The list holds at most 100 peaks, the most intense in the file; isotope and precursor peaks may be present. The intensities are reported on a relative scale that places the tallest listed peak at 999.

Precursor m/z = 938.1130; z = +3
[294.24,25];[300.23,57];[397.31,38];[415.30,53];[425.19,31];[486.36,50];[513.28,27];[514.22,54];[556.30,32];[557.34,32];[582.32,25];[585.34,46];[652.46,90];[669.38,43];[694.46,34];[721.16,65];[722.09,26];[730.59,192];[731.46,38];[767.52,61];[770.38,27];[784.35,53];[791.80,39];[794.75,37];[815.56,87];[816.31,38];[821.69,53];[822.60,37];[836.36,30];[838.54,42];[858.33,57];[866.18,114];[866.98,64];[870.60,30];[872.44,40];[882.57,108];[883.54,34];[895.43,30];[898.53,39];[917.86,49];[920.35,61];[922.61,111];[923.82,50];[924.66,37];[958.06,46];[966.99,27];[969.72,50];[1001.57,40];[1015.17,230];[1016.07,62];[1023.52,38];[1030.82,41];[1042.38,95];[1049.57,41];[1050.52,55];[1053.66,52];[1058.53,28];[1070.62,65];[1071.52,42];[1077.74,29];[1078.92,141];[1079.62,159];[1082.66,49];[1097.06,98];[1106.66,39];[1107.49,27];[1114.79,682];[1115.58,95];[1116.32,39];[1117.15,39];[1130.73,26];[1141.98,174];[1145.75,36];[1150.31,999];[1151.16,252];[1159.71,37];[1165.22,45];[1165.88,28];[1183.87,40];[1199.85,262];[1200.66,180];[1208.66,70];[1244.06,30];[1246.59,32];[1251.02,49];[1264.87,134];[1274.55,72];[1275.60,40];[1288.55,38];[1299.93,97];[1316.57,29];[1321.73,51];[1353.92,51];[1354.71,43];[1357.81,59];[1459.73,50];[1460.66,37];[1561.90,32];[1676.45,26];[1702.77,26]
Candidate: VDAEVAAQNAITGIGKNDYDN[Deamidated]GTAEFK (highly likely)
Theoretical neutral mass: 2811.3199 Da | Precursor error: -1.0 ppm | Intensity explained: 47% | Bond coverage: 15 of 26 | Neutral mass: 2811.317 Da | Order not fixed by the main ion series: V1-D2, A3-E4, G13-I14, G15-K16, N17-Y19, D20-N21, G22-E25, F26-K27
Assigned peaks: {"294.24": "y2", "652.46": "y6", "882.57": "y8", "1274.55": "y11", "1459.73": "y13", "730.59": "y13++", "815.56": "y15++", "866.18": "y16++", "922.61": "y17++", "1078.92": "y20++", "1114.79": "y21++", "1150.31": "y22++", "1199.85": "y23++", "1299.93": "y25++", "415.30": "b4", "514.22": "b5", "585.34": "b6", "784.35": "b8", "898.53": "b9", "969.72": "b10", "1082.66": "b11", "1183.87": "b12", "1353.92": "b14", "397.31": "b4-H2O", "883.54": "y8 13C", "1275.60": "y11 13C", "1460.66": "y13 13C"}

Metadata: Species listed for the study: Bathymodiolus thermophilus and Bathymodiolus azoricus. Recorded for this sample: material: gill tissue. Protease for the digest: trypsin. Fragment m/z values are accurate only to about 0.5.